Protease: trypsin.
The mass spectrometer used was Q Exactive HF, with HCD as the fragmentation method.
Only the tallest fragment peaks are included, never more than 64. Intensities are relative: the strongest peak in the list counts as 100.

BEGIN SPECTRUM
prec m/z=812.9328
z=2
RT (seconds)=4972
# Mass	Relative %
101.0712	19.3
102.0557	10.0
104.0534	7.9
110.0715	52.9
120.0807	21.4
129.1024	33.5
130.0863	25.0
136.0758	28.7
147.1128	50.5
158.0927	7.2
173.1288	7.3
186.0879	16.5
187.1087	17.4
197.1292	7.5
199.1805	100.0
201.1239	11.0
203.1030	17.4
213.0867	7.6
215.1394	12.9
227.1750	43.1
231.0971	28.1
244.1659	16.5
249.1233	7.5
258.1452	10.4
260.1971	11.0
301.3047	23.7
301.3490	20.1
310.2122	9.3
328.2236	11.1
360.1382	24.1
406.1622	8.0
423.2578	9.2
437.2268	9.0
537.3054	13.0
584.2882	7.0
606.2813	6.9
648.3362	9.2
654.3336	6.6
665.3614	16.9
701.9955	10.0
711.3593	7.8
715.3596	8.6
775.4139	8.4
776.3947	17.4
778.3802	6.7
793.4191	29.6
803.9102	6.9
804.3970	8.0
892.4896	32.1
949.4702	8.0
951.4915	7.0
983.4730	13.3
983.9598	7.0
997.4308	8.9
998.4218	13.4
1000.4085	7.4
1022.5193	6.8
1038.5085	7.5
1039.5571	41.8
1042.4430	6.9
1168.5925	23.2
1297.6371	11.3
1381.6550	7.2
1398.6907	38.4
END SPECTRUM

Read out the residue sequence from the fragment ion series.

The precursor ion (m/z 812.9328, charge 2+) has a neutral mass of 1623.851 Da.

The y series goes from the C-terminus, and its starting value is water plus a proton (19.018):
y1 147.1128: +128.0950 = K
y2 260.1971: +113.0843 = L/I
y3 423.2578: +163.0607 = Y
y4 537.3054: +114.0476 = N
y5 665.3614: +128.0560 = Q
y6 793.4191: +128.0577 = Q
y7 892.4896: +99.0705 = V
y8 1039.5571: +147.0675 = F
y9 1168.5925: +129.0354 = E
y10 1297.6371: +129.0446 = E
y11 1398.6907: +101.0536 = T
Gap from the last y ion to MH+: 226.17 = possibly L/I + L/I

Starting from a proton (1.007), the b series reads from the N-terminus:
b2 227.1750: +226.1677 = possibly L/I + L/I
b3 328.2236: +101.0486 = T

Result: <226.1677>TEEFVQQNYLK, incomplete where a mass is shown. L = Leu or Ile.

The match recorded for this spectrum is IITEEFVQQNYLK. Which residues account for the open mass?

- II: calculated 226.168, observed 226.1677
Its calculated mass is 1623.851 Da, and the precursor gives 1623.851.

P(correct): 99%
Annotation:
101.0712 → imm(Q)
102.0557 → imm(E)
120.0807 → imm(F)
129.1024 → y1-H2O
130.0863 → y1-NH3
136.0758 → imm(Y)
147.1128 → y1
197.1292 → int IT-H2O
199.1805 → a2
203.1030 → int TE-CO
213.0867 → int TE-H2O
215.1394 → int IT
227.1750 → b2
231.0971 → int TE
260.1971 → y2
310.2122 → b3-H2O
328.2236 → b3
360.1382 → int TEE
406.1622 → int EEF
423.2578 → y3
537.3054 → y4
648.3362 → y5-NH3
665.3614 → y5
715.3596 → b6-H2O
776.3947 → y6-NH3
793.4191 → y6
892.4896 → y7
1039.5571 → y8
1168.5925 → y9
1297.6371 → y10
1381.6550 → y11-NH3
1398.6907 → y11